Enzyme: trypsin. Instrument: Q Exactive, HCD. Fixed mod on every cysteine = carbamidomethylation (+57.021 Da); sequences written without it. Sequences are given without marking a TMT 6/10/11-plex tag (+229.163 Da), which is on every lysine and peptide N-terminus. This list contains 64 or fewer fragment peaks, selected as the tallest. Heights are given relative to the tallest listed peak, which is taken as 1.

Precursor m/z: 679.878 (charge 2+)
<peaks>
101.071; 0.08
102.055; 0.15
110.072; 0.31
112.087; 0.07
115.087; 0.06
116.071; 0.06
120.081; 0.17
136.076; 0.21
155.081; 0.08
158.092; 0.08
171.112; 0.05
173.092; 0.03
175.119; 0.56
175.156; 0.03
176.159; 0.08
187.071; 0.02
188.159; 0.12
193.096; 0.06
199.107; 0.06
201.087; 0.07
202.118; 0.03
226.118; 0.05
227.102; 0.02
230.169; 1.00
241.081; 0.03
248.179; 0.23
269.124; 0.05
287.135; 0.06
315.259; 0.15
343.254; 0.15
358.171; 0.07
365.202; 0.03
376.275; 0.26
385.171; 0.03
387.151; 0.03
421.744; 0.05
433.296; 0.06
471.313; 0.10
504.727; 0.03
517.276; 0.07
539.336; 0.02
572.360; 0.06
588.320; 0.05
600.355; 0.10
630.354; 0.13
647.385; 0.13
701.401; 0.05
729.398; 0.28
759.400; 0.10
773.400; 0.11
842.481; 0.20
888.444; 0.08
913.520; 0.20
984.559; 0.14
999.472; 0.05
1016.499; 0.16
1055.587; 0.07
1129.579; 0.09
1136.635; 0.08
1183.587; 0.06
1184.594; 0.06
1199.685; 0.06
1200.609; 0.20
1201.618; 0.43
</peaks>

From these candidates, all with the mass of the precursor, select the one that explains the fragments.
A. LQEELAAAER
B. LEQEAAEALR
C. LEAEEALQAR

(A)
Counting the matched b and y ions gives 14 for A, 7 for B and 3 for C.

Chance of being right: 0.99
Peak identities:
- 101.071: immonium Q
- 102.055: immonium E
- 112.087: immonium R-NH3
- 158.092: y1-NH3+
- 175.119: y1+
- 230.169: whole tag
- 287.135: y2-NH3+
- 315.259: a1+
- 343.254: b1+
- 358.171: y3-NH3+
- 387.151: internal QEE
- 471.313: b2+
- 517.276: y5+
- 572.360: a3+
- 600.355: b3+
- 630.354: y6+
- 701.401: a4+
- 729.398: b4+
- 759.400: y7+
- 842.481: b5+
- 888.444: y8+
- 913.520: b6+
- 984.559: b7+
- 999.472: y9-NH3+
- 1016.499: y9+
- 1055.587: b8+